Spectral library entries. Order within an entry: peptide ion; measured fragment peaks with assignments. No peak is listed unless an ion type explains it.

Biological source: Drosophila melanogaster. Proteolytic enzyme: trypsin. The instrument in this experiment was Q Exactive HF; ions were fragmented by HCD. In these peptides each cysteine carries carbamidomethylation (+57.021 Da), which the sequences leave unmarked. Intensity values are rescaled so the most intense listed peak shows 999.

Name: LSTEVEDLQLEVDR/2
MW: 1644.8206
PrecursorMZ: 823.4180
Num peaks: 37
173.1281 105 a2
175.1187 417 y1
183.1126 78 b2-H2O
201.1232 223 b2
203.1026 150 internal TE-CO
213.0874 142 internal TE-H2O
214.1547 83 internal LQ-CO
229.1178 167 internal EV
231.0978 296 internal TE
242.1491 37 internal LQ
245.0766 40 internal ED
284.1610 259 b3-H2O
290.1455 146 y2
300.1186 129 internal STE-H2O
312.1552 77 internal TEV-H2O
318.1302 139 internal STE
330.1660 107 internal TEV
344.1428 38 internal VED
389.2126 193 y3
413.2027 112 b4-H2O
417.1985 91 internal STEV
431.2121 112 b4
518.2584 300 y4
631.3387 299 y5
741.3882 43 y6-H2O
742.3732 99 y6-NH3
759.3995 387 y6
774.3489 39 b7
872.4861 452 y7
987.5110 561 y8
1098.5337 109 y9-H2O
1116.5533 999 y9
1215.6218 693 y10
1326.6671 41 y11-H2O
1344.6792 173 y11
1445.7108 124 y12
1532.7273 43 y13
Assignment confidence: 99%

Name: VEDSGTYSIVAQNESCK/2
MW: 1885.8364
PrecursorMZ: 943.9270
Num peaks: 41
136.0762 70 Y immonium
147.1130 57 y1
201.1235 281 a2
203.0660 51 internal DS
228.0971 70 internal SGT-H2O
229.1183 203 b2
246.1084 40 internal SGT
307.1436 120 y2
344.1456 185 b3
361.1357 60 internal DSGT
394.1755 260 y3
431.1772 59 b4
443.1907 46 internal AQNE
488.1946 52 b5
505.2122 51 y4-H2O
506.1876 68 y4-NH3
523.2181 152 y4
571.2352 108 b6-H2O
589.2432 76 b6
620.2319 37 y5-NH3
637.2615 336 y5
734.2972 77 b7-H2O
747.3107 73 y6-H2O
748.2964 171 y6-NH3
752.3115 51 b7
765.3191 269 y6
818.3489 47 y7-H2O
819.3384 53 y7-NH3
821.3350 88 b8-H2O
836.3574 999 y7
839.3482 39 b8
934.4190 61 b9-H2O
935.4264 865 y8
1048.5093 341 y9
1118.5190 54 y10-NH3
1135.5424 730 y10
1298.6078 388 y11
1399.6459 121 y12
1456.6743 139 y13
1543.6987 80 y14
1658.7325 99 y15
Assignment confidence: 99%

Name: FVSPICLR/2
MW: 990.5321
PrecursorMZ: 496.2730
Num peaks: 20
70.0659 179 P immonium
72.0816 285 V immonium
86.0971 284 L/I immonium
120.0812 999 F immonium
157.0976 82 internal SP-CO
175.1190 106 y1
185.0925 38 internal SP
219.1495 849 a2
247.1447 260 b2
329.6888 293 y5++
334.1759 19 b3
364.2015 25 y6-H2O++
373.2060 35 y6++
431.2046 25 y3-NH3
448.2348 166 y3
561.3215 114 y4
658.3719 398 y5
728.3778 26 y6-NH3
745.4039 842 y6
844.4769 33 y7
Assignment confidence: 99%